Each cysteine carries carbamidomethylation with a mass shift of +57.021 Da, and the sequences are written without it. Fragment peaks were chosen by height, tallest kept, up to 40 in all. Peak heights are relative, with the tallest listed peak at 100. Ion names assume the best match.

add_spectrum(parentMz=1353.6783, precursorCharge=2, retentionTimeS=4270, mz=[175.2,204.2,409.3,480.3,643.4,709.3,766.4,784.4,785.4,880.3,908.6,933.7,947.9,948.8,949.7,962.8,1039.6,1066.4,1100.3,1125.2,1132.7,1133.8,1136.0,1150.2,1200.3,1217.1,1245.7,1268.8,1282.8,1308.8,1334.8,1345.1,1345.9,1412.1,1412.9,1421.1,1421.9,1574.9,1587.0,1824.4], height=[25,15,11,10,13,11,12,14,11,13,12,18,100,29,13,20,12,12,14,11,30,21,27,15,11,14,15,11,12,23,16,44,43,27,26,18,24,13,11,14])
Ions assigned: y1 (175.2), y3 (409.3), a5 (480.3), a6 (643.4), b7-H2O (766.4), b7 (784.4), y8 (908.6), y19(2+) (1100.3), y10 (1132.7), y10 13C (1133.8), y20(2+) (1136.0), y21(2+) (1200.3), y11 (1245.7), precursor-H2O(2+) (1345.1), b14 (1574.9)
Peptide: SGYEAYLVTHNLLISHAEAVEAYR
Assignment confidence: 0.90
Modifications: none
Chemical formula: C122H184N32O38
Monoisotopic mass: 2705.3449 Da
Mass error: -1.1 ppm
Intensity explained: 34%
Bonds covered: 9 of 23
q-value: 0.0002
Stretches of unproven order: S1-Y3, Y6-L7, V8-L13, S15-H16, A17-E21, A22-Y23

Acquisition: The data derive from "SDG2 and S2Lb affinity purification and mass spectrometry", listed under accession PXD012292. Sample from Arabidopsis thaliana. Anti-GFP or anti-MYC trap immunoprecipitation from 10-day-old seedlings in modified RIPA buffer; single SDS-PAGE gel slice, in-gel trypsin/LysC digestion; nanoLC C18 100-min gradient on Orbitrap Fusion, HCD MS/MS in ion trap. Conditions of this sample: material: seedlings; time: 10 days old. Protein cleavage by trypsin. The instrument was Orbitrap Fusion. Expect fragment mass errors of up to 0.5 m/z.